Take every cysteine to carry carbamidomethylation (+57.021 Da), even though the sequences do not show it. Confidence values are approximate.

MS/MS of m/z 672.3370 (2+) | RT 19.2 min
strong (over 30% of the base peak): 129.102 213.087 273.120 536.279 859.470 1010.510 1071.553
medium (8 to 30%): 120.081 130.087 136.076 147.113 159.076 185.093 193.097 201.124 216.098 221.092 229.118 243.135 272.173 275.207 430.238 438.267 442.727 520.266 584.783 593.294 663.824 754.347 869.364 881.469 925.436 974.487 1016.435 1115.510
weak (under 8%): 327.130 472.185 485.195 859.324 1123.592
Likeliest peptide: TGNPDPMDQLKK, probability 0.99
Modifications: none | Molecular formula: C56H94N16O20S | Calculated mass: 1342.6551 Da | Bond coverage: 6 of 11 | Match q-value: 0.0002 | Protein match: Fructose-6-phosphate aldolase (ANACAC_02723, B0MGK5) | Position in protein: 35-46
Fragment annotation:
129.102  y1-H2O
130.087  y1-NH3
147.113  y1
159.076  b2
185.093  internal PD-CO
213.087  internal PD
273.120  b3
275.207  y2
327.130  internal NPD
430.238  y7²⁺
472.185  internal PMDQ
485.195  b5
536.279  y9²⁺
584.783  y10-NH3²⁺
593.294  y10²⁺
663.824  prec-NH3²⁺
859.470  y7
974.487  y8
1071.553  y9

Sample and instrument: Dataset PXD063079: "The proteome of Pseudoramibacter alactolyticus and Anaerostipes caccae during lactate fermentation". Organisms in this study: Anaerostipes caccae and Pseudoramibacter alactolyticus. Experimental condition: material: cells; time: mid-exponential phase. Peptides were generated by digestion with trypsin. Fragment spectra were generated by HCD and measured on Q Exactive.